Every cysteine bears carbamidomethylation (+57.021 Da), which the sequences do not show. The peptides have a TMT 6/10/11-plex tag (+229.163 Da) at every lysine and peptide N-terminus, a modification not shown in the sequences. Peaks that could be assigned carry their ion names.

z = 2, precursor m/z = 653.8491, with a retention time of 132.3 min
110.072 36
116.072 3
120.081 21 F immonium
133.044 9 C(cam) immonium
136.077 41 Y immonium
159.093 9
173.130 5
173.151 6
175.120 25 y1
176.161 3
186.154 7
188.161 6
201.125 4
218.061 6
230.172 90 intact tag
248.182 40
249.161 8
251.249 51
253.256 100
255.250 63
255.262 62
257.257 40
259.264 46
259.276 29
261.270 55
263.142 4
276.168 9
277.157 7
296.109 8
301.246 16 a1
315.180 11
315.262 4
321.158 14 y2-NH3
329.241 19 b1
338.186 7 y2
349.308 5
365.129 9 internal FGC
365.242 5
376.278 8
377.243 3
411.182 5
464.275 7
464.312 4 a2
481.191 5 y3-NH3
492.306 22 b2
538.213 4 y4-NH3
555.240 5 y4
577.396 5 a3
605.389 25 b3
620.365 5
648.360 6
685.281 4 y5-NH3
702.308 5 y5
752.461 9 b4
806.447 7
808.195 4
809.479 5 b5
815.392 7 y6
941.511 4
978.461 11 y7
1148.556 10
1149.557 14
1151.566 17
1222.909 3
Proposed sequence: VYLFGCYR, almost certain
Molecular formula: C59[13C]4H92N13[15N]O14S | Calculated monoisotopic mass: 1305.6743 Da | Mass error: +7.2 ppm | Bonds covered: 7 of 7 | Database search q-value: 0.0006 | Neutral mass: 1305.684 Da | Order not shown by the fragments: none

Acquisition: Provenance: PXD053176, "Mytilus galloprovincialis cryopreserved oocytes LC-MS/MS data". Species of origin: Mytilus galloprovincialis. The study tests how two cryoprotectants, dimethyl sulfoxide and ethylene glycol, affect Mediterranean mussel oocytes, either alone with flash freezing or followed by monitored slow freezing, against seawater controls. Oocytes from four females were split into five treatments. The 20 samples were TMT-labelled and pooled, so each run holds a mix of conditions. Experimental condition: material: oocytes; multiplexed conditions: seawater control, DMSO 1.5 M, ethylene glycol 1.5 M, each cryoprotectant with flash freezing or monitored slow freezing; fraction: 8. The protease used was trypsin. Data acquired on LTQ Orbitrap Elite.